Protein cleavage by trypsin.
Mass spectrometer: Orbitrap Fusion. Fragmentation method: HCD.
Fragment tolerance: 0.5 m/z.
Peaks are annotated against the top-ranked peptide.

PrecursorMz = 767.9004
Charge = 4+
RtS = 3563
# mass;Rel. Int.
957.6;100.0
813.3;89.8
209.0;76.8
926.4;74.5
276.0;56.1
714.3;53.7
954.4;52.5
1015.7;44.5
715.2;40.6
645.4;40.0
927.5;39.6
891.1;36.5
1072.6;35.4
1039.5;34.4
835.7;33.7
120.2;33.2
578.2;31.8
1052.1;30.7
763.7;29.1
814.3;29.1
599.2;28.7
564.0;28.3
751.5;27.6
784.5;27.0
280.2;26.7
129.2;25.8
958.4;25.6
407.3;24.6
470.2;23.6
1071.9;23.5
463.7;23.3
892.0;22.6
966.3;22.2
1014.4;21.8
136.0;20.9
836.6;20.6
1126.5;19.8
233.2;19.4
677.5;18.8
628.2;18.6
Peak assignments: 470.2 y(4) | 599.2 y(5) +E | 714.3 y(6) +D | 813.3 y(7) +V | 407.3 y(7)++ | 926.4 y(8) +I | 463.7 y(8)++ | 1039.5 y(9) +I | 784.5 y(14)++ | 954.4 y(25)+++ | 209.0 b(2) +AH | 1126.5 b(10) | 564.0 b(10)++ | 645.4 b(11)++ +Y | 751.5 b(13)++ +IV | 966.3 b(17)++ | 1015.7 b(18)++ +V | 677.5 b(18)+++ | 1071.9 b(19)++ +I | 763.7 prec-H2O++++ | 120.2 F immonium | 136.0 Y immonium | 814.3 y(7) M+1 | 927.5 y(8) M+1
Proposed sequence: AHALFTRDVDYIVKDGEVIIVDEHTGR
Estimated confidence: fairly confident
Competing matches: -
PTMs: none
Monoisotopic mass: 3067.5727 Da
Matched intensity: 62%
Bond coverage: 11 of 26
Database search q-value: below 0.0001